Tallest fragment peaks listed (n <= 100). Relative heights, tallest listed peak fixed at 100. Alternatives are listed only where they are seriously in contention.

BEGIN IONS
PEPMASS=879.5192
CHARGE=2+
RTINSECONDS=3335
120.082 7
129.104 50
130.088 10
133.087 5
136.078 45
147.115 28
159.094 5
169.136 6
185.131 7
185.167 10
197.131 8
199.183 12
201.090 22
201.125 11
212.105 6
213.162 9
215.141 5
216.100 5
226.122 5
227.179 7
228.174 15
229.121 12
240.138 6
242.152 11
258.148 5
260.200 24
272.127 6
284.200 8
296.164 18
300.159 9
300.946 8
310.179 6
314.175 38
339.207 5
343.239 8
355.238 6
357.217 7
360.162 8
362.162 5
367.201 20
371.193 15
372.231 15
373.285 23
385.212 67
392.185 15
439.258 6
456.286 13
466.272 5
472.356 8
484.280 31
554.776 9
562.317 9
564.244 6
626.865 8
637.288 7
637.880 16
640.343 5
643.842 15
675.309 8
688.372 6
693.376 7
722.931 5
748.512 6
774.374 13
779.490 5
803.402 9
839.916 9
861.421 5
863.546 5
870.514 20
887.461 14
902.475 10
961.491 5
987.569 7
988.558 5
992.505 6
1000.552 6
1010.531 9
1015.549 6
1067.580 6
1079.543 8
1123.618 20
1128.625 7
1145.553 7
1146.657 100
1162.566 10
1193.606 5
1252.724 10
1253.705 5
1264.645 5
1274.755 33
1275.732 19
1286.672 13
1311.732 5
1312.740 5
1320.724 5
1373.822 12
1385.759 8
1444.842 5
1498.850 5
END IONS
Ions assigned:
| m/z | ion |
|---|---|
| 147.115 | y1 +K |
| 260.200 | y2 +I |
| 373.285 | y3 +L |
| 472.356 | y4 +V |
| 748.512 | y6 +LY |
| 863.546 | y7 +D |
| 1146.657 | y10 +PAD |
| 1274.755 | y11 +K |
| 637.880 | y11²⁺ |
| 1373.822 | y12 +V |
| 1444.842 | y13 +A |
| 722.931 | y13²⁺ |
| 201.090 | b2 +EA |
| 314.175 | b3 +L |
| 385.212 | b4 +A |
| 484.280 | b5 +V |
| 1010.531 | b10 |
| 1123.618 | b11 +L |
| 562.317 | b11²⁺ |
| 1286.672 | b12 +Y |
| 643.842 | b12²⁺ |
| 1385.759 | b13 +V |
| 693.376 | b13²⁺ |
| 1498.850 | b14 +L |
| 129.104 | y1-H2O |
| 130.088 | y1-NH3 |
| 296.164 | b3-H2O |
| 367.201 | b4-H2O |
| 466.272 | b5-H2O |
| 992.505 | b10-H2O |
| 357.217 | a4 |
| 456.286 | a5 |
| 870.514 | prec-H2O²⁺ |
| 185.131 | AL internal |
| 185.167 | VL-CO internal |
| 199.183 | LI-CO internal |
| 201.125 | DL-CO internal |
| 213.162 | VL internal |
| 227.179 | LI internal |
| 228.174 | VK internal |
| 229.121 | DL internal |
| 284.200 | LAV internal |
| 355.238 | ALAV internal |
| 392.185 | DLY internal |
| 675.309 | PADDLY internal |
| 136.078 | immonium Y |
Shortlist:
- EALAVKPADDLYVLIK, near certain
Mods: none; Calculated mass: 1756.9975 Da; Mass error: +15.0 ppm; Bonds covered: 12 of 15; Measured neutral mass: 1757.024 Da

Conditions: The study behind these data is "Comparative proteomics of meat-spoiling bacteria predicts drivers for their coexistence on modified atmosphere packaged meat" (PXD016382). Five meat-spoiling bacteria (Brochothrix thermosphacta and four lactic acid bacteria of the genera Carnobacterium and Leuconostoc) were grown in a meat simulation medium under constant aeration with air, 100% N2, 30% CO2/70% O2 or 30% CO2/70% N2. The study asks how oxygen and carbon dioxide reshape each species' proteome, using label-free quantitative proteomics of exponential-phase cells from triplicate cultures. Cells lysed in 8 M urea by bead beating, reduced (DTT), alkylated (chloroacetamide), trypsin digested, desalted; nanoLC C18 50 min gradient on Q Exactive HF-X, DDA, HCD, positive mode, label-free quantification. The sample: material: bacterial cells; medium: meat simulation medium; time: exponential growth phase. The enzyme used for digestion was trypsin. Data were collected with HCD fragmentation on Q Exactive HF-X.